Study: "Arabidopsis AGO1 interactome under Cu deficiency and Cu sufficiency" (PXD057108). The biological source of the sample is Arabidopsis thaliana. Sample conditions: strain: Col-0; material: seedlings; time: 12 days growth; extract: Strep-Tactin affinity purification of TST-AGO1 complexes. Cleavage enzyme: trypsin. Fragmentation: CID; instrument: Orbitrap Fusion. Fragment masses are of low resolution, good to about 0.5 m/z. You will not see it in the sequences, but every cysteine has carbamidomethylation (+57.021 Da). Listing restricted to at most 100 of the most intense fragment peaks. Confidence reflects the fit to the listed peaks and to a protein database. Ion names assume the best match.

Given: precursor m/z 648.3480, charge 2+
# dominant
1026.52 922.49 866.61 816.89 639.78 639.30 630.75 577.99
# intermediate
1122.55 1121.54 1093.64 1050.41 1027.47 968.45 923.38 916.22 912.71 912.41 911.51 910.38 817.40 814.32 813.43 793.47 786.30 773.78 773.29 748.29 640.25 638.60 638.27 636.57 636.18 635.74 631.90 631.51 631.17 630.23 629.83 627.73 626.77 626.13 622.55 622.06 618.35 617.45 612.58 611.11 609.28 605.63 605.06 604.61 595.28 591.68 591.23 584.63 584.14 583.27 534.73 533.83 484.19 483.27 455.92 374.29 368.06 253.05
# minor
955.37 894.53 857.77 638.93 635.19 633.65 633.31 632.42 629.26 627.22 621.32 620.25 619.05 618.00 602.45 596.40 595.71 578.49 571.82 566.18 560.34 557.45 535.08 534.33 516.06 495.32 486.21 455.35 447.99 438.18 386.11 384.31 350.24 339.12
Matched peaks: 374.29 [y3] | 384.31 [b3] | 455.35 [a4] | 483.27 [b4] | 486.21 [y4-17] | 639.30 [precursor-18^2+] | 793.47 [b6] | 813.43 [y6] | 814.32 [y6 13C] | 912.41 [y7] | 922.49 [b7] | 923.38 [b7 13C] | 1026.52 [y8] | 1027.47 [y8 13C] | 1121.54 [b9] | 1122.55 [b9 13C]
Likeliest peptide: LRNVYFEQAR
Probability correct: 0.99
Formula: C58H90N18O16 | Error: +2.5 ppm | Explained intensity: 20% | Backbone bonds with an ion: 6 of 9 | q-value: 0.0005 | Order not shown by the fragments: L1-R2, Y5-F6, Q8-A9